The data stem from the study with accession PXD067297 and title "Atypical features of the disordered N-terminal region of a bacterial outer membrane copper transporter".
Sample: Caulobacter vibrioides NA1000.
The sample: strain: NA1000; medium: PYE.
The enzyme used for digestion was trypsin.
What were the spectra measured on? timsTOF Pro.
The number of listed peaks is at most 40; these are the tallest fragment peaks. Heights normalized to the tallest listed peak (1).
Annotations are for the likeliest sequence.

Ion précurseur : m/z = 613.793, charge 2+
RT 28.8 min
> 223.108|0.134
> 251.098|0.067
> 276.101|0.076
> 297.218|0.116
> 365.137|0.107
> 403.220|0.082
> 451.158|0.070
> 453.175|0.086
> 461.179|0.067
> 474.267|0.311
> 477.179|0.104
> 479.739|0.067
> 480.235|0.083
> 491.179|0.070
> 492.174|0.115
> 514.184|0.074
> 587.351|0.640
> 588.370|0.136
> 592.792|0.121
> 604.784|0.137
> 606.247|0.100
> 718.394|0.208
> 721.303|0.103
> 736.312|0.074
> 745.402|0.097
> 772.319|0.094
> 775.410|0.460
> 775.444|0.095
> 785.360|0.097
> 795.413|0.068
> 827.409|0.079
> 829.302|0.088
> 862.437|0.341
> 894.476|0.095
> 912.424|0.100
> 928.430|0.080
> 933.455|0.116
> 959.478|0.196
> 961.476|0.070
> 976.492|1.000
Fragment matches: 223.108 a2; 251.098 b2; 276.101 internal-SGM; 474.267 y4; 479.739 y9-H2O++; 480.235 y9-NH3++; 491.179 b5-H2O; 492.174 b5-NH3; 587.351 y5; 604.784 parent-H2O++; 718.394 y6; 736.312 b7-NH3; 775.410 y7; 862.437 y8; 959.478 y9-NH3; 976.492 y9
Ranked matches: {"SYNSGMIALDR": 0.99}
Modified residues: none | Theoretical neutral mass: 1225.5761 Da | Matched intensity: 64% | Cleavages seen: 6 of 10 | Protein: TonB dependent receptor (CCNA_02743, A0A0H3C9W4) | Organism: Caulobacter vibrioides | Precursor neutral mass: 1225.571 Da | Peptide ends: one end was not made by the enzyme | Residues whose order the peaks leave open: S1-Y2, A8-R11